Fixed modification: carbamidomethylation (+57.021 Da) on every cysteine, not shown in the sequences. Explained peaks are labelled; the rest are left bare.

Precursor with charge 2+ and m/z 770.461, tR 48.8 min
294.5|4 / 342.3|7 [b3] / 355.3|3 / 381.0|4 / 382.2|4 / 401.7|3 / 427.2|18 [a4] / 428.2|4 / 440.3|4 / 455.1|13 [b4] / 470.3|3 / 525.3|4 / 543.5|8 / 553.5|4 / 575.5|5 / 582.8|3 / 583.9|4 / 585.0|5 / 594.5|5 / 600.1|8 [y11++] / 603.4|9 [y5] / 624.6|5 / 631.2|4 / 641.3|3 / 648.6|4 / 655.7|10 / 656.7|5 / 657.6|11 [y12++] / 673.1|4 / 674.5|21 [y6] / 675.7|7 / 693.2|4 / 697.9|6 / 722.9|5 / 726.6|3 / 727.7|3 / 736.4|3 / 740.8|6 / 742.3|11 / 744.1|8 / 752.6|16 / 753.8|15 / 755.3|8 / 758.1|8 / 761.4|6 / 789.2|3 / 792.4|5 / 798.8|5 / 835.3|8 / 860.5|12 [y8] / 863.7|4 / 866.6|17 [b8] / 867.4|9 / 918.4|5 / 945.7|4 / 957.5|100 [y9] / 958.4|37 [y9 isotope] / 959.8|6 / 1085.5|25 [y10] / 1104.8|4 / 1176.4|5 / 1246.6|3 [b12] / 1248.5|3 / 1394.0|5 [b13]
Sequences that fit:
  LLDIKPADAPVIFK | 0.99
Theoretical neutral mass: 1538.9072 Da; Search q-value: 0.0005; Precursor neutral mass: 1538.907 Da

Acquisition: Sampled organism(s): Verticillium longisporum. Conditions of this sample: strain: Vl43; material: culture supernatant (exoproteome); medium: simulated xylem medium; time: 4 days in test medium after 4 days pre-culture. The protein sample was treated with trypsin for digestion. Acquisition: CID on LTQ Orbitrap Velos. Fragments were measured at unit resolution, so match them within 0.5 m/z.